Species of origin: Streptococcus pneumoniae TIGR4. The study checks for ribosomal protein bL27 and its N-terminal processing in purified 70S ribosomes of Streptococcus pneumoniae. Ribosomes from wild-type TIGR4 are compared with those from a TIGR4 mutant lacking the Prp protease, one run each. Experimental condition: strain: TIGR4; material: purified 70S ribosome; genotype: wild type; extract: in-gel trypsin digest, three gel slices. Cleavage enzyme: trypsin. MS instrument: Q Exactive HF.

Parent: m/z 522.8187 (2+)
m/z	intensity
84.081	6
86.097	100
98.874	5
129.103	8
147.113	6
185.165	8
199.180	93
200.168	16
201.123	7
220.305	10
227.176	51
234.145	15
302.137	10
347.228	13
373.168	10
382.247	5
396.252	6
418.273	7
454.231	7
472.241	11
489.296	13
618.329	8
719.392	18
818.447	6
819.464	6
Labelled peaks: y(1) 147.113, y(2) 234.145, y(7) 818.447, b(2) 227.176, y(1)-H2O 129.103, a(2) 199.180, internal DEKV 472.241, imm K-NH3 84.081, imm L/I 86.097
Call: LLLDEKVSK (prob. 0.90)
Modifications: none
Elemental formula: C47H85N11O15
Theoretical neutral mass: 1043.6227 Da
Precursor mass error: +0.2 ppm
Bonds covered: 3 of 8
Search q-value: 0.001
From protein: Glycosyl transferase (A5N45_12175, A0AA44S5I9)
Position in protein: 290-298
Species: Streptococcus pneumoniae
Stretches of unproven order: L3-V7